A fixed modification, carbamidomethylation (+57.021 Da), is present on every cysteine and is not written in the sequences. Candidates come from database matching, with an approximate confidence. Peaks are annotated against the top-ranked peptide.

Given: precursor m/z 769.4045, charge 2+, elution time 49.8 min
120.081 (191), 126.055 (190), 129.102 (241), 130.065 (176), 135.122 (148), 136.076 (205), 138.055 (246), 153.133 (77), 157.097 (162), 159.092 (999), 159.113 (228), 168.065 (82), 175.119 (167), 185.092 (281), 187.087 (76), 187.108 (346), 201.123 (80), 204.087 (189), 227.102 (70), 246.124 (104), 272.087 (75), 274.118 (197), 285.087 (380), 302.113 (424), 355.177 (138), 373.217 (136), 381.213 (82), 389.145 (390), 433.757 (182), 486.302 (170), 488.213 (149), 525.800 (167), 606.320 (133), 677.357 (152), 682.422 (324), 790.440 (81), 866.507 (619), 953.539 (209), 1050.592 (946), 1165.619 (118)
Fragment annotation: y1-H2O (135.122) | imm Y (136.076) | y1 (153.133) | internal PS-CO (157.097) | imm W (159.092) | a2 (159.113) | internal PS (185.092) | b2 (187.108) | internal SW-CO (246.124) | internal SW (274.118) | internal WD (302.113) | b3-H2O (355.177) | y3 (373.217) | internal PSPV (381.213) | internal SWD (389.145) | y8²⁺ (433.757) | y4 (486.302) | b4 (488.213) | y10²⁺ (525.800) | y6 (682.422) | y8 (866.507) | y9 (953.539) | y10 (1050.592) | y11 (1165.619)
Peptide: VSWDPSPSPVLGYK(+6.02)
Probability correct: 0.99
Modified residues: a heavy SILAC label on K14; Calculated monoisotopic mass: 1536.7920 Da; Share of listed intensity explained: 73%; Bond coverage: 9 of 13; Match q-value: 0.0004; Source protein: Collagen alpha-1(XII) chain (Col12a1, Q60847)

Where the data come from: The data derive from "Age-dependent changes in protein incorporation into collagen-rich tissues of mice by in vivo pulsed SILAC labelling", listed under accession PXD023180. Sample species: Mus musculus. Bone/cartilage: DTT/IAA, 4 M GuHCl, trypsin; plasma and cryomilled skin: urea/SDS extraction, methanol/chloroform precipitation, trypsin; C18 SPE. Nano-LC (50 cm EASY-Spray, 60 min gradient) on Orbitrap Fusion Lumos or Q Exactive HF. Sample details: treatment: pulsed SILAC heavy lysine diet. Proteolysis: trypsin. Fragmentation: HCD.